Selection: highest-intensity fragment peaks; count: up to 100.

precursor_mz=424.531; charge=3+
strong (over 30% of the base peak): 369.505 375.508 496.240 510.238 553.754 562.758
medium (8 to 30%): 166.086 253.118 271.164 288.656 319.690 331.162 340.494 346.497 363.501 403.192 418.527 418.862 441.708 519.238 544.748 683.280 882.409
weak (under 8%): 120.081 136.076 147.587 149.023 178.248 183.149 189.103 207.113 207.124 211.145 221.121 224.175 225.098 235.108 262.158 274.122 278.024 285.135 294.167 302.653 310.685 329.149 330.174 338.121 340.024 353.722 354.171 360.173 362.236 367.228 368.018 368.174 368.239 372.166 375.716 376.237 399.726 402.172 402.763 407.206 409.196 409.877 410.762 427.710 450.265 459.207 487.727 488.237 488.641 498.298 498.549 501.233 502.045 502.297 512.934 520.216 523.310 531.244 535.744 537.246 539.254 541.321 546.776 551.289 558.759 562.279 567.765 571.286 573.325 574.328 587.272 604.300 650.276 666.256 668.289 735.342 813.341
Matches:
1. HRFYMFHSF [0.99]
PTMs: none
Calculated monoisotopic mass: 1270.5706 Da
Explained intensity: 35%
Bond coverage: 8 of 8
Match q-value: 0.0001
Source protein: Cyclin-K (CCNK, O75909)
Protein positions: 79-87
Organism: Homo sapiens
Fragment matches: {"imm. F": 120.081, "imm. Y": 136.076, "b2++": 147.587, "y1": 166.086, "b3++": 221.121, "y2-H2O": 235.108, "y2": 253.118, "b2": 294.167, "b4++": 302.653, "b5++": 368.174, "y3-H2O": 372.166, "p-H2O+++": 418.527, "b6++": 441.708, "b7-H2O++": 501.233, "b7++": 510.238, "y4-H2O": 519.238, "y4": 537.246, "b8-H2O++": 544.748, "b8++": 553.754, "y8-H2O++": 558.759, "y8++": 567.765, "b4-NH3": 587.272, "b4": 604.300, "y5-H2O": 650.276, "y5": 668.289, "b5": 735.342, "y6-H2O": 813.341, "b6": 882.409}

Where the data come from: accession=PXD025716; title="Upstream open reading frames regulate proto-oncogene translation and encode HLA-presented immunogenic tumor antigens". Organism(s): Homo sapiens. The sample: material: CD34-enriched hematopoietic progenitor cells from mobilized blood; clinical group: benign (no hematological malignancy); extract: HLA class I peptides (W6/32 immunoaffinity); method: nano-LC-MS/MS, Orbitrap Fusion Lumos, CID, positive. The analysis was done without digesting the sample with a protease. The technique used to fragment the peptides was CID.